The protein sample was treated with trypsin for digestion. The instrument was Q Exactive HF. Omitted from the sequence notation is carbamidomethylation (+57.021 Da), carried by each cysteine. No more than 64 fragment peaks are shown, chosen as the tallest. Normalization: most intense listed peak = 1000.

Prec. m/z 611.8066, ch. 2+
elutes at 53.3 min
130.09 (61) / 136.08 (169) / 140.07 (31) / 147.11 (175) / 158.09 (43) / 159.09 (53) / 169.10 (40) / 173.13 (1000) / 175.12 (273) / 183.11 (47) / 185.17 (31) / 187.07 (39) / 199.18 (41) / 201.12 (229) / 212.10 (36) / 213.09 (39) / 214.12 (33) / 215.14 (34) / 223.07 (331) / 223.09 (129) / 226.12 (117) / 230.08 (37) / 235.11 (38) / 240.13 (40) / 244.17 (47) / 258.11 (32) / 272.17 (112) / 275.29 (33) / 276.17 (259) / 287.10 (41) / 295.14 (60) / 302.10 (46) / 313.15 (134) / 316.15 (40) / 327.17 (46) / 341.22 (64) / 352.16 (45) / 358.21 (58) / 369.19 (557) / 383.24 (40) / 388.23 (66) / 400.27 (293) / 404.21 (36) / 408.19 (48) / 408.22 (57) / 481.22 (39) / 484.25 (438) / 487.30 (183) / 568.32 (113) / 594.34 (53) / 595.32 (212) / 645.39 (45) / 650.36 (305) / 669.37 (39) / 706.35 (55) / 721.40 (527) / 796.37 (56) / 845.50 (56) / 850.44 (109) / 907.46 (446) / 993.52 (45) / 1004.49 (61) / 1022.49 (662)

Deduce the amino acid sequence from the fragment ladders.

The precursor m/z of 611.8066 at charge 2+ translates to a neutral mass of 1221.599 Da.

Take water plus a proton (19.018) as the start and read the y series from the C-terminus:
y1 175.12: +156.10 = R
y3 388.23: +213.11 = possibly G + R, or N + V (order not shown)
y4 487.30: +99.07 = V
y5 650.36: +163.06 = Y
y6 721.40: +71.04 = A
y7 850.44: +129.04 = E
y8 907.46: +57.02 = G
y9 1022.49: +115.03 = D
Step from the final y ion to the whole peptide (MH+): 200.12 = possibly L/I + S, or T + V (order not shown)

Reading the b ions from the N-terminus, with a proton (1.007) as the start:
b2 201.12: +200.11 = possibly L/I + S, or T + V (order not shown)
b3 316.15: +115.03 = D

Partial sequence: [200.11 Da]DGEAYV[213.11 Da]R.

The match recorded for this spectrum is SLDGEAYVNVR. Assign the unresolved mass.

SL accounts for the 200.11 gap (calc. 200.116).
NV accounts for the 213.11 gap (calc. 213.111).
The whole peptide comes to 1221.599 Da, against 1221.599 measured.

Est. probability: 99%
Peak identities:
m/z 136.08: imm Y
m/z 158.09: y1-NH3
m/z 173.13: a2
m/z 175.12: y1
m/z 183.11: b2-H2O
m/z 187.07: internal GE
m/z 201.12: b2
m/z 214.12: internal VN
m/z 235.11: internal AY
m/z 258.11: internal GEA
m/z 302.10: internal DGE
m/z 316.15: b3
m/z 388.23: y3
m/z 487.30: y4
m/z 650.36: y5
m/z 721.40: y6
m/z 850.44: y7
m/z 907.46: y8
m/z 1004.49: y9-H2O
m/z 1022.49: y9